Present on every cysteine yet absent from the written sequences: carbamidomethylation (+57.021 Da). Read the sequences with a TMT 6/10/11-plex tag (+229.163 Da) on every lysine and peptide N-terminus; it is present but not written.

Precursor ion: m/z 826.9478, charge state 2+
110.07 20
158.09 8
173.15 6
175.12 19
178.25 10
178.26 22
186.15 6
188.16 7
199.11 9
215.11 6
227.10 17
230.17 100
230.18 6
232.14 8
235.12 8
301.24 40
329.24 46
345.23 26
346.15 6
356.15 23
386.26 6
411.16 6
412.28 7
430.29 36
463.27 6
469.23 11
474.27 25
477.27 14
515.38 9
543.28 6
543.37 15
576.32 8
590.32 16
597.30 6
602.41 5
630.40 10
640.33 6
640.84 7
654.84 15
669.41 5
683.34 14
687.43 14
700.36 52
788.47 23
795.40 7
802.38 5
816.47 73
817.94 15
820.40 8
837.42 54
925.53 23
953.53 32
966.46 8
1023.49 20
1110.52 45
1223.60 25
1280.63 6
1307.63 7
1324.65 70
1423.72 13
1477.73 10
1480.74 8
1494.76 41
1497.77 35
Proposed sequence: VTLSGEHPEELGR
Probability correct: 99%
Next best: none
Error: +4.7 ppm
Share of listed intensity explained: 81%
From protein: Porphobilinogen deaminase (hemC, B8G2M2)
Taxon: Desulfitobacterium hafniense
Residues whose order the peaks leave open: P8-E9
Fragment matches:
110.07 20 Imm-H
158.09 8 y1-NH3
173.15 6 none
175.12 19 y1
178.25 10 none
178.26 22 none
186.15 6 none
188.16 7 none
199.11 9 int(PE-CO)
215.11 6 y2-NH3
227.10 17 int(PE)
230.17 100 cleaved tag
230.18 6 none
232.14 8 y2
235.12 8 int(HP)
301.24 40 a1
329.24 46 b1
345.23 26 y3
346.15 6 none
356.15 23 int(PEE)
386.26 6 none
411.16 6 int(SGEH)
412.28 7 b2-H2O
430.29 36 b2
463.27 6 none
469.23 11 int(PEEL)
474.27 25 y4
477.27 14 b7++
515.38 9 a3
543.28 6 none
543.37 15 b3
576.32 8 none
590.32 16 b9++
597.30 6 none
602.41 5 a4
630.40 10 b4
640.33 6 none
640.84 7 none
654.84 15 b10++
669.41 5 b5-H2O
683.34 14 y6-NH3
687.43 14 b5
700.36 52 y6
788.47 23 a6
795.40 7 none
802.38 5 none
816.47 73 b6
817.94 15 precursor-H2O++
820.40 8 y7-NH3
837.42 54 y7
925.53 23 a7
953.53 32 b7
966.46 8 y8
1023.49 20 y9
1110.52 45 y10
1223.60 25 y11
1280.63 6 none
1307.63 7 y12-NH3
1324.65 70 y12
1423.72 13 none
1477.73 10 none
1480.74 8 none
1494.76 41 none
1497.77 35 none

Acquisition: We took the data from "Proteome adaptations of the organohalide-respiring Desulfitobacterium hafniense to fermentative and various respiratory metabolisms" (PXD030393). The sample was taken from Desulfitobacterium hafniense DCB-2. Desulfitobacterium hafniense strain DCB-2 was grown in six conditions (pyruvate fermentation and five respiratory combinations of electron donors: pyruvate, lactate, H2; and acceptors: fumarate, the organohalide 3-chloro-4-hydroxyphenylacetate) to identify proteins linked to each energy metabolism. Triplicate cultures (18 samples) were split over two TMT10plex sets with a pooled bridge channel, each set fractionated into 12 OFF-Gel fractions. Sample conditions: strain: DCB-2; material: cells; extract: OFF-Gel peptide fraction; fraction: 03. Protease used: trypsin. Acquisition details: instrument Orbitrap Fusion Lumos, fragmentation HCD.